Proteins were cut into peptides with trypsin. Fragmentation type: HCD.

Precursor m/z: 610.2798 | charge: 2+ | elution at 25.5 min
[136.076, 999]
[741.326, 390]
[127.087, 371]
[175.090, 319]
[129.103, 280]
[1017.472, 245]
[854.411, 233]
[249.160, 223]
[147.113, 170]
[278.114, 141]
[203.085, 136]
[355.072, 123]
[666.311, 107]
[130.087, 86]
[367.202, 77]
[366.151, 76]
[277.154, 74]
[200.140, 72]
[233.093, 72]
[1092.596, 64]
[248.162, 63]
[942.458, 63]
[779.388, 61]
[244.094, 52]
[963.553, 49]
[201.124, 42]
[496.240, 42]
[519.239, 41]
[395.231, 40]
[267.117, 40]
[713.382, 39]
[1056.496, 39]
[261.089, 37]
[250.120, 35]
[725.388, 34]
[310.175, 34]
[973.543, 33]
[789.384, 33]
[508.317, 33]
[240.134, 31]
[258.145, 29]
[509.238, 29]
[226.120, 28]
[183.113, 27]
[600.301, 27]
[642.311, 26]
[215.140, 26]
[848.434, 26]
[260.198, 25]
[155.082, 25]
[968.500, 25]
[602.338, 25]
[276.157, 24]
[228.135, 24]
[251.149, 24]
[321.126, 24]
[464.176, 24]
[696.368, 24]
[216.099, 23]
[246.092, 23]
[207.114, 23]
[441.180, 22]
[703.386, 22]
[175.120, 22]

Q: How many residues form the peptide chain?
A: It has 10 residues.

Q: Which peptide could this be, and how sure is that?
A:
  AMYIMNEGYK - 0.99

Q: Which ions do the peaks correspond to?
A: 129.103 (y1-18), 130.087 (y1-17), 136.076 (Imm-Y), 147.113 (y1), 175.090 (a2), 203.085 (b2), 216.099 (int(NE-28)), 244.094 (int(NE)), 246.092 (int(MN)), 249.160 (int(YI-28)), 277.154 (int(YI)), 310.175 (y2), 366.151 (b3), 367.202 (y3), 464.176 (int(NEGY)), 496.240 (y4), 509.238 (y8^2), 741.326 (y6), 854.411 (y7), 1017.472 (y8)
Further peaks fit a co-eluting peptide: KEENVILFTK (2+), giving 248.162 (y2), 258.145 (b2), 395.231 (y3), 508.317 (y4), 600.301 (b5), 713.382 (b6), 963.553 (y8), 973.543 (b8), 1092.596 (y9)